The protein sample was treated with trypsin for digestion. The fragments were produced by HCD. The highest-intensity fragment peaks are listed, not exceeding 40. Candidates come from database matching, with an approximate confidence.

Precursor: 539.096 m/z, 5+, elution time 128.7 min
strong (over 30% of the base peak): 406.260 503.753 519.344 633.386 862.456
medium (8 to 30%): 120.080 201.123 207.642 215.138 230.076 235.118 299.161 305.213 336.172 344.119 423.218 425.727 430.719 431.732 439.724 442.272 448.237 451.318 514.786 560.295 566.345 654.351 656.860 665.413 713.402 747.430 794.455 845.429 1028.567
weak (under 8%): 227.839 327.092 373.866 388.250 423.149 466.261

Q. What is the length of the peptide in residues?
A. It contains 18 residues.

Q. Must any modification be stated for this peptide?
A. Yes; a TMTpro tag on the N-terminus and a TMTpro tag on K18.

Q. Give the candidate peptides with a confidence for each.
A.
* [+304.2071]-HPDSHQLFIGNLPHEVDK[+304.2071], probability 99%

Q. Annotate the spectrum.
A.
Imm-F: 120.080
tag ion: 305.213
b6+++: 336.172
b7+++: 373.866
b5-H2O++: 430.719
b5++: 439.724
b1: 442.272
y1: 451.318
y5++: 466.261
b6++: 503.753
y6++: 514.786
b7++: 560.295
y2: 566.345
b3: 654.351
y9++: 656.860
y3: 665.413
y10++: 713.402
y4: 794.455
y6: 1028.567

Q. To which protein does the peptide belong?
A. Ras GTPase-activating protein-binding protein 1 (G3BP1, Q13283), residues 336 to 353.